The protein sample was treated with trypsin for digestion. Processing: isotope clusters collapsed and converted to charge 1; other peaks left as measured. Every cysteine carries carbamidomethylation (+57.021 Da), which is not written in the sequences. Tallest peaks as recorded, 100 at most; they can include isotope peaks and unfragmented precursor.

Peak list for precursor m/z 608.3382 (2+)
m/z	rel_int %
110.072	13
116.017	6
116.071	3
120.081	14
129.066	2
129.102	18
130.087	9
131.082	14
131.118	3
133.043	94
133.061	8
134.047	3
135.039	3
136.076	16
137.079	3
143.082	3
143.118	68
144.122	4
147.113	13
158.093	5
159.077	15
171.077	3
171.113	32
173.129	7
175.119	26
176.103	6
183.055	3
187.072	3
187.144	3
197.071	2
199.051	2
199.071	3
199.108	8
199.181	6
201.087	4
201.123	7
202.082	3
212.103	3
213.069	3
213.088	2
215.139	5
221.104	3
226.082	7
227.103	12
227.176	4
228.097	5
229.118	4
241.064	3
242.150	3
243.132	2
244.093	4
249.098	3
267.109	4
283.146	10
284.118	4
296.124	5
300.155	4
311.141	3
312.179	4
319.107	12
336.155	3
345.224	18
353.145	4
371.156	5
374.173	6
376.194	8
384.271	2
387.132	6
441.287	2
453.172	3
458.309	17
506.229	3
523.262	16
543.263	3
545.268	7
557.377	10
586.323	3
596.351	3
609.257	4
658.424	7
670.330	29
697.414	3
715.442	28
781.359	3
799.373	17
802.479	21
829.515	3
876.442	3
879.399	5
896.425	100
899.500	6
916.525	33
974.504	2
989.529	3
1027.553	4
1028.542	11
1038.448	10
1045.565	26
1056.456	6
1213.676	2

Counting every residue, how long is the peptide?
Length: 12 residues.

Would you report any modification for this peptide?
No, there is none to report.

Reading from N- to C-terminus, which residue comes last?
R (arginine).

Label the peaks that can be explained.
| m/z | ion |
|---|---|
| 143.118 | a2 |
| 144.122 | a2 isotope |
| 158.093 | y1-NH3 |
| 171.113 | b2 |
| 175.119 | y1 |
| 300.155 | b3 |
| 345.224 | y3 |
| 441.287 | y4-NH3 |
| 458.309 | y4 |
| 557.377 | y5 |
| 658.424 | y6 |
| 715.442 | y7 |
| 802.479 | y8 |
| 899.500 | y9-NH3 |
| 916.525 | y9 |
| 1027.553 | y10-H2O |
| 1028.542 | y10-NH3 |
| 1045.565 | y10 |

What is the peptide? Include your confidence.
AVENSGTVIGLR, confident

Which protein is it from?
Proteasome subunit alpha type (LOC118267530, A0A9R0D263, Spodoptera frugiperda), residues 30 to 41; number of other genes with the same peptide: 2.

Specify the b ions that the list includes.
b2 and b3.

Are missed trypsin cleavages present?
No missed cleavages.